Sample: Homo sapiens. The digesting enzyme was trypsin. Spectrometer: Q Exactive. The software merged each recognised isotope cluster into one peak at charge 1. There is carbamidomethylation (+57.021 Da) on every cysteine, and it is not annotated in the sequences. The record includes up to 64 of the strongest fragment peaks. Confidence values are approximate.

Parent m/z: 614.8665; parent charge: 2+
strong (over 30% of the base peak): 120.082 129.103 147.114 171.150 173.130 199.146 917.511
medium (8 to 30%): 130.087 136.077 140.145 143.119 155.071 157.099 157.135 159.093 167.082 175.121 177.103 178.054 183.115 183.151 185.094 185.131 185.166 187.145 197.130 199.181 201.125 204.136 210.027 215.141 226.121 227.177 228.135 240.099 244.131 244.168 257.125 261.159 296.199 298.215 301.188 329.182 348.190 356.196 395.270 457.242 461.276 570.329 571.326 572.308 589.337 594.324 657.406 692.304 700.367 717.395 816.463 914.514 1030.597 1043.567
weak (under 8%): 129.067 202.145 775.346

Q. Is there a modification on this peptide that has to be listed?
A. No modification to report.

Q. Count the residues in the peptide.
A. 11 residues.

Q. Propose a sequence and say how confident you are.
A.
1. VVITVQQLSNK: 99%

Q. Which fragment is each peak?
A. 129.103 y1-H2O, 130.087 y1-NH3, 147.114 y1, 171.150 a2, 199.146 b2, 244.131 y2-NH3, 261.159 y2, 329.182 int. TVQ, 348.190 y3, 356.196 int. VQQ, 395.270 b4-H2O, 457.242 int. TVQQ, 461.276 y4, 571.326 y5-H2O, 572.308 y5-NH3, 589.337 y5, 700.367 y6-NH3, 717.395 y6, 816.463 y7, 917.511 y8, 1030.597 y9